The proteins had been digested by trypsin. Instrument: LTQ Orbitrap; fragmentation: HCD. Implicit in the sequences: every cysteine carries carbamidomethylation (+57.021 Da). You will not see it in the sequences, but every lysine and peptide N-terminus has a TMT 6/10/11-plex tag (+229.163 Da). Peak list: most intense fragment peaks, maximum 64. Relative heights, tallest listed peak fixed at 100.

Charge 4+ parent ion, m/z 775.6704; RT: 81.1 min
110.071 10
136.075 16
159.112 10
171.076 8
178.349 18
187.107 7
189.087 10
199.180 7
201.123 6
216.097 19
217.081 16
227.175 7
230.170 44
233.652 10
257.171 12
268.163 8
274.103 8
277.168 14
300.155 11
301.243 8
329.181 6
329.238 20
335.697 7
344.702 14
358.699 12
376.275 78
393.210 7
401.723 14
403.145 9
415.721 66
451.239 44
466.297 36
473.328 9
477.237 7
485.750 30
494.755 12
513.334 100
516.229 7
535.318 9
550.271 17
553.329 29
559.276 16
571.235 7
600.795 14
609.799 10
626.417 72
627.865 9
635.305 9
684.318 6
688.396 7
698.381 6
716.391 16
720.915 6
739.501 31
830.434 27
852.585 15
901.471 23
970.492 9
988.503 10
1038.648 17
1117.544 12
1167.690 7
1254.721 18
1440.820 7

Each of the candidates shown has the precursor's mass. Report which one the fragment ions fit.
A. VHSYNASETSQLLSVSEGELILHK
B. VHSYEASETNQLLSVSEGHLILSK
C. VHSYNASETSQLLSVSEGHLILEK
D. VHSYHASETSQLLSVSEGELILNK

Answer: A
Ion matches (b and y): 28 for A, 8 for B, 23 for C and 8 for D.

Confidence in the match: 99%
Peak annotations: y1 376.275 | y2 513.334 | y2++ 257.171 | y3 626.417 | y4 739.501 | y5 852.585 | y7 1038.648 | y8 1167.690 | y9 1254.721 | y9++ 627.865 | y11 1440.820 | y11++ 720.915 | b1 329.238 | b2 466.297 | b2++ 233.652 | b3 553.329 | b3++ 277.168 | b4 716.391 | b4++ 358.699 | b5 830.434 | b5++ 415.721 | b6 901.471 | b6++ 451.239 | b7 988.503 | b7++ 494.755 | b8 1117.544 | b8++ 559.276 | b9++ 609.799 | b3-H2O 535.318 | b3-H2O++ 268.163 | b4-H2O 698.381 | b7-H2O 970.492 | b7-H2O++ 485.750 | b8-H2O++ 550.271 | b9-H2O++ 600.795 | a1 301.243 | a4 688.396 | internal-SV-CO 159.112 | internal-TS-H2O 171.076 | internal-SV 187.107 | internal-TS 189.087 | internal-LL-CO 199.180 | internal-LS 201.123 | internal-SQ 216.097 | internal-SE 217.081 | internal-LL 227.175 | internal-SEG 274.103 | internal-GEL 300.155 | internal-SQL 329.181 | internal-SEGE 403.145 | immonium H 110.071 | immonium Y 136.075 | intact tag 230.170